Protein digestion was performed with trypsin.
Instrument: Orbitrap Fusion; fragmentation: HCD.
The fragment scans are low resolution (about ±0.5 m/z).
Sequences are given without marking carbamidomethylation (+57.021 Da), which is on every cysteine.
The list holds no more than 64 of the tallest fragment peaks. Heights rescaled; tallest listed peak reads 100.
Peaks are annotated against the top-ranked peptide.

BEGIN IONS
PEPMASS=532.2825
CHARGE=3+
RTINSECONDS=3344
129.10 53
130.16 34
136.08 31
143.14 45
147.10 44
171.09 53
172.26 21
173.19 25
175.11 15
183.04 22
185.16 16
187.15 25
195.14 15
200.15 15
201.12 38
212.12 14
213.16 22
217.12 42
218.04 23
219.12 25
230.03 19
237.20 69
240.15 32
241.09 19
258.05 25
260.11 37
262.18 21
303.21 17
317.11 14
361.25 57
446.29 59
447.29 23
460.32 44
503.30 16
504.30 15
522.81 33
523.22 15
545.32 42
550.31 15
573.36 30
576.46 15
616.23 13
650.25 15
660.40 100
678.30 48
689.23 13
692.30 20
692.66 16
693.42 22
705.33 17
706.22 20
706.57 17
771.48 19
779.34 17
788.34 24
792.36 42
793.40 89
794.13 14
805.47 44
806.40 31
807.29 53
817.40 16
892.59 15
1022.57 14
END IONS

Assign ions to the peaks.
ion	m/z
y1-H2O	129.10
imm. Y	136.08
y1	147.10
a2	237.20
y2	260.11
y3	361.25
y4	460.32
y9++	523.22
b4	550.31
y5	573.36
y6	660.40
b5	678.30
y7-NH3	771.48
y7	788.34
b6	807.29
b8	1022.57

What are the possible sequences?
TYREQEQSLVTLK
Reliability: 99%

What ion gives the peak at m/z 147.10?
The m/z 147.10 peak is y1, meaning the last residue (K), charge 1+.

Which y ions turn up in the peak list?
y1, y2, y3, y4, y5, y6, y7 and y9.